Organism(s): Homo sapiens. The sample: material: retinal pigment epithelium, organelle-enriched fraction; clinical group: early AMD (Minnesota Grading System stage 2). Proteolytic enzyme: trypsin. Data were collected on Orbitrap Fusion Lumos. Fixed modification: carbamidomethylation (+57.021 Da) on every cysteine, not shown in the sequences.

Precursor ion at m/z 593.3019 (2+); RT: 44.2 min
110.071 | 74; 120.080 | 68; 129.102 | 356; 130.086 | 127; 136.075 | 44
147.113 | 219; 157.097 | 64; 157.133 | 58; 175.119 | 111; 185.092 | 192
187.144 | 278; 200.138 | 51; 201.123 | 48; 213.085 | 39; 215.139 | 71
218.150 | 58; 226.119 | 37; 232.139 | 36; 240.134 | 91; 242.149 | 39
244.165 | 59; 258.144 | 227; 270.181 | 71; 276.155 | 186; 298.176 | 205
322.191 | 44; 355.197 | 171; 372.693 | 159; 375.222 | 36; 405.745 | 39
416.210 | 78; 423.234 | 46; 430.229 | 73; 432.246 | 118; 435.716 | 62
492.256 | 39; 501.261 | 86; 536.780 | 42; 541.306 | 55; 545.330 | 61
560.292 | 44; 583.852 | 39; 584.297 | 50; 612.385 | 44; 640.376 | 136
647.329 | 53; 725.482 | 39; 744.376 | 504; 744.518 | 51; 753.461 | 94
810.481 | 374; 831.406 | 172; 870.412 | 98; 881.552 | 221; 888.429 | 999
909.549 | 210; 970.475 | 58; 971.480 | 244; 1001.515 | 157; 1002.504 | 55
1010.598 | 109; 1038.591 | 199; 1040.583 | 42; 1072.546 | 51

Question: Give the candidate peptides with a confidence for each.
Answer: [+42.0106]-AALGSPSHTFR [99%]

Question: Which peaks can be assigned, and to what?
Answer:
y1 175.12
y2 322.19
y3 423.23
y4 560.29
y5 647.33
y6 744.38
y6++ 372.69
y7 831.41
y7++ 416.21
y8 888.43
y9 1001.52
y9++ 501.26
y10 1072.55
y10++ 536.78
b2 185.09
b3 298.18
b4 355.20
y8-H2O 870.41
y8-H2O++ 435.72
y9-H2O++ 492.26
a2 157.10
a3 270.18
precursor-H2O++ 584.30
internal-LGS-H2O 240.13
internal-ALG 242.15
internal-LGS 258.14
imm. H 110.07
imm. F 120.08
Likely also present: GRDIVVLGVEK (2+, m/z 592.85): y1 147.11, y2 276.16, y3 375.22, y4 432.25, b5 541.31, y5 545.33, b6 640.38, b7 753.46, b8 810.48, b9 909.55, b10 1038.59